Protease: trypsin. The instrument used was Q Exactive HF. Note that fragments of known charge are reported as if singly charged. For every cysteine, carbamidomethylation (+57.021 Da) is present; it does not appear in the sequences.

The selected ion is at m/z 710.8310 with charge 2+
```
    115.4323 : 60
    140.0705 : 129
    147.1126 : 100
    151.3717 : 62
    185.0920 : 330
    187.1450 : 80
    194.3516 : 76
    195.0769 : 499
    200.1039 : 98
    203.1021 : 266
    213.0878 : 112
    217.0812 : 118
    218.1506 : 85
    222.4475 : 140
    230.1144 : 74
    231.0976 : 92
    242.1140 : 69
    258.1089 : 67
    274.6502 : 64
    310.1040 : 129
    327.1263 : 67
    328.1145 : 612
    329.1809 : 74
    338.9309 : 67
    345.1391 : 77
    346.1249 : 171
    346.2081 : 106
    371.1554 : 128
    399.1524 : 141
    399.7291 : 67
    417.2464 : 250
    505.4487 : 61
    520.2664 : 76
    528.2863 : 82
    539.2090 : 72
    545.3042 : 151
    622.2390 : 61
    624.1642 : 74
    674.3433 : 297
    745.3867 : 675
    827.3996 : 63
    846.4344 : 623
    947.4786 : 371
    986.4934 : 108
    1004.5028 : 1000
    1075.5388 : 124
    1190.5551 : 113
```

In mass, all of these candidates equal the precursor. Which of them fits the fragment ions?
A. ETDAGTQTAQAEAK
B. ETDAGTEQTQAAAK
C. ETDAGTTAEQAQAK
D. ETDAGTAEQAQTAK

Option C: ETDAGTTAEQAQAK.

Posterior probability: 99%
Annotated peaks:
| m/z | ion |
|---|---|
| 147.1126 | y1+ |
| 200.1039 | QA internal |
| 203.1021 | a2+ |
| 213.0878 | b2-H2O+ |
| 217.0812 | TD internal |
| 218.1506 | y2+ |
| 230.1144 | AGT internal |
| 231.0976 | b2+ |
| 258.1089 | EQ internal |
| 328.1145 | b3-H2O+ |
| 329.1809 | y3-NH3+ |
| 345.1391 | TDAG internal |
| 346.1249 | b3+ |
| 346.2081 | y3+ |
| 399.1524 | b4-H2O+ |
| 417.2464 | y4+ |
| 545.3042 | y5+ |
| 674.3433 | y6+ |
| 745.3867 | y7+ |
| 846.4344 | y8+ |
| 947.4786 | y9+ |
| 986.4934 | y10-H2O+ |
| 1004.5028 | y10+ |
| 1075.5388 | y11+ |
| 1190.5551 | y12+ |